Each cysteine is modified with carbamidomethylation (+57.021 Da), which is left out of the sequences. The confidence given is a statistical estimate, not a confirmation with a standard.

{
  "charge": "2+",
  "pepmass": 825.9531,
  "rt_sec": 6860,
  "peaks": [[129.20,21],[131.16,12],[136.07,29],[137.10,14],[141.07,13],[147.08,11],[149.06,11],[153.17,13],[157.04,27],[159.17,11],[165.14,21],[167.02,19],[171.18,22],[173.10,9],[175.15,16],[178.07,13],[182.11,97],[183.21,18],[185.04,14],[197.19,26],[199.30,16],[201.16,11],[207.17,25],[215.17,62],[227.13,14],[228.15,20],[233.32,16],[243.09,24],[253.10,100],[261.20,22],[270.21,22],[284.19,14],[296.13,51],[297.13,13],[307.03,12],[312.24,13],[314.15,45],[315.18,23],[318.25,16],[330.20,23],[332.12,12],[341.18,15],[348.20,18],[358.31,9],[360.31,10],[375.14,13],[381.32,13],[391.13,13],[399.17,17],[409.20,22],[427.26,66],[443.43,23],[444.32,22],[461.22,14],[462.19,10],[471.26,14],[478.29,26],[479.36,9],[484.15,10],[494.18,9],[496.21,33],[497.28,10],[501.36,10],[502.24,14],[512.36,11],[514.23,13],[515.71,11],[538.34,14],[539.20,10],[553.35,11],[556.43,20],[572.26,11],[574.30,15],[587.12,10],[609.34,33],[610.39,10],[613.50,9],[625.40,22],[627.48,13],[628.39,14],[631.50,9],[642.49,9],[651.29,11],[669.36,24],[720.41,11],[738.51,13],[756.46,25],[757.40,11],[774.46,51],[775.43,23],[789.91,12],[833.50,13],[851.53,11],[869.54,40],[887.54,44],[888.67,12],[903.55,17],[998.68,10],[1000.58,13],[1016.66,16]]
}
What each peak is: 182.11 y1 +Y | 253.10 y2 +A | 243.09 b2 +EL | 427.26 b4 +PS | 669.36 b6 +EI | 756.46 b7 +S | 869.54 b8 +I | 538.34 b5-H2O | 651.29 b6-H2O | 215.17 a2 | 312.24 a3 | 409.20 y4 or b4-H2O | 136.07 imm(Y) | 757.40 b7 iso1
Matches:
- ELPSEISIFLLGVAY: 0.99
Modified residues: none
Calculated monoisotopic mass: 1649.8916 Da
Precursor mass error: +0.0 ppm
Backbone bonds with an ion: 7 of 14
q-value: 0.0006
Observed mass: 1649.892 Da
Termini: one end was not made by the enzyme
Residues whose order the peaks leave open: E1-L2, P3-S4, E5-I6, F9-V13

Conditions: Cleaved with trypsin. The technique used to fragment the peptides was HCD. The fragment scans are low resolution (about ±0.5 m/z).